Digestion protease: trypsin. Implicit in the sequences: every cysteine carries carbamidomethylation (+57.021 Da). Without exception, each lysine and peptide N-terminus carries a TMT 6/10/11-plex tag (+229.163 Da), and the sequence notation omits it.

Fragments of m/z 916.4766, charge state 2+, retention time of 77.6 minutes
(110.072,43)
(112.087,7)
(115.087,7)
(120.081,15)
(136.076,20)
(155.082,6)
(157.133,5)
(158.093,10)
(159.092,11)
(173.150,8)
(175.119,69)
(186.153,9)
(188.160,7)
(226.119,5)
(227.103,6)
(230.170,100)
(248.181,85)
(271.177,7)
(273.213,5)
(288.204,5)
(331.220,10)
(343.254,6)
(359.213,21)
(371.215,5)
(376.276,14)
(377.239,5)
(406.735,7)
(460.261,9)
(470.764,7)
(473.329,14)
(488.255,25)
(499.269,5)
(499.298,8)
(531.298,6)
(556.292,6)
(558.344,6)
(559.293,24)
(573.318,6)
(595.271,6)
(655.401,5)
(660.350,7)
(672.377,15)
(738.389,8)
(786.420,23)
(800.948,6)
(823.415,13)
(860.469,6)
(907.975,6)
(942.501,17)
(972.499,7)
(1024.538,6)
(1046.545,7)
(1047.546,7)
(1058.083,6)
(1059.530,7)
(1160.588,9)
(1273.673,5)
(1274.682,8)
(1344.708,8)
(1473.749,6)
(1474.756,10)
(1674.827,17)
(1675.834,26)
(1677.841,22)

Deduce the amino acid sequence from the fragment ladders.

The neutral mass of the precursor (m/z 916.4766, 2+) is 1830.939 Da.

Reading from the C-terminal end, the y series starts at water plus a proton (19.018):
y1 175.119: +156.101 = R
y2 288.204: +113.085 = L/I
y 573.318: +285.114 = residues left unassigned
y 660.350: +87.032 = S
y 860.469: +200.119 = perhaps L/I + S, or T + V (order unknown)
y 1046.545: +186.076 = W
y 1160.588: +114.043 = N
y 1273.673: +113.085 = L/I
y 1344.708: +71.035 = A
y 1473.749: +129.041 = E
From the final y ion to the full peptide (MH+): 358.20 = E with the terminal +229.16

Beginning at a proton (1.007), read the b ions from the N-terminus:
b1 359.213: +358.206 = E with the terminal +229.16
b2 488.255: +129.042 = E
b3 559.293: +71.038 = A
b4 672.377: +113.084 = L/I
b5 786.420: +114.043 = N
b6 972.499: +186.079 = W
b7 1059.530: +87.031 = S

Between the cleavages of b 1059.530 and y 660.350, by the precursor mass: 113.07 = L/I

Reading, N- to C-terminus: EEALNWSLS(285.114 Da)LR (unresolved stretches are given as masses). L is written for L/I.

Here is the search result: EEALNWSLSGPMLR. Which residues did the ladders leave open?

285.114: GPM, 285.115 by calculation
Peptide mass: 1830.950 Da (calculated).

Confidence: 99%
Identified fragments: 175.119 y1 | 288.204 y2 | 573.318 y5 | 660.350 y6 | 860.469 y8 | 1046.545 y9 | 1160.588 y10 | 1273.673 y11 | 1344.708 y12 | 1473.749 y13 | 359.213 b1 | 488.255 b2 | 559.293 b3 | 672.377 b4 | 786.420 b5 | 972.499 b6 | 1059.530 b7 | 158.093 y1-NH3 | 271.177 y2-NH3 | 499.269 y4-NH3 | 556.292 y5-NH3 | 331.220 a1 | 460.261 a2 | 531.298 a3 | 907.975 prec-NH3^2+ | 112.087 imm R-NH3 | 159.092 imm W | 230.170 whole tag | 1047.546 y9 13C | 1274.682 y11 13C | 1474.756 y13 13C